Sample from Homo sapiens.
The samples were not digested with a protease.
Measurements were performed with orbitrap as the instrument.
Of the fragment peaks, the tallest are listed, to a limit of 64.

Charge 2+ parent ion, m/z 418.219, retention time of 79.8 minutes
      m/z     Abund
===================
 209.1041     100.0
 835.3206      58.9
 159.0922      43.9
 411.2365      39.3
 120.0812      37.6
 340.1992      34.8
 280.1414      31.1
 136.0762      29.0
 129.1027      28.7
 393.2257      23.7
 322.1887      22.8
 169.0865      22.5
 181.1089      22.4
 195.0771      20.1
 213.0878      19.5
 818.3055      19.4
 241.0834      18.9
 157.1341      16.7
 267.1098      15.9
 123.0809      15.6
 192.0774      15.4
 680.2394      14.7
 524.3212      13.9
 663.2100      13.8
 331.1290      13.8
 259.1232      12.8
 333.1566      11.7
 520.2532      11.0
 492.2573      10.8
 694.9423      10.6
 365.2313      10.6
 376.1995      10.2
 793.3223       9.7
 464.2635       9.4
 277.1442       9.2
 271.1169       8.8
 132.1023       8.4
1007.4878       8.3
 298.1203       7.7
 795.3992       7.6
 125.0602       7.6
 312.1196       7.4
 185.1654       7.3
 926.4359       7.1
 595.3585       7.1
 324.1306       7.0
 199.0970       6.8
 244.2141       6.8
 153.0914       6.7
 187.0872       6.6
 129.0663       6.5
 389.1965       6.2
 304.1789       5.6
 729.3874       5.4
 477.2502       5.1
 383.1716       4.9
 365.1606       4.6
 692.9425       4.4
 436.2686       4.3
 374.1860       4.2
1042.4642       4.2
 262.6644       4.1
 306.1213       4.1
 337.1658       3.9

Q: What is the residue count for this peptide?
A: The peptide has 8 residues.

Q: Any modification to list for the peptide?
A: Yes. The peptide carries the following: cyclisation to pyroglutamate on the N-terminus.

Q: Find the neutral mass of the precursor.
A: M = (m/z − 1.00728) × 2 = 834.423 Da.

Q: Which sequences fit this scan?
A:
  (pyro)-QEALAHAL - 99%

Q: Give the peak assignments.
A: 132.1023 = y(1)+, 340.1992 = y(3)+, 411.2365 = y(4)+, 524.3212 = y(5)+, 262.6644 = y(5)++, 595.3585 = y(6)+, 241.0834 = b(2)+, 312.1196 = b(3)+, 322.1887 = y(3)-H2O+, 393.2257 = y(4)-H2O+, 213.0878 = a(2)+

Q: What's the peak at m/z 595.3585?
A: m/z 595.3585 = y(6)+; the last 6 residues (ALAHAL), charge 1+.

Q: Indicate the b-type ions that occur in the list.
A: b2 and b3.

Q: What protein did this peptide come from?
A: Nuclear mitotic apparatus protein 1 (NUMA1, Q14980), residues 1049 to 1056.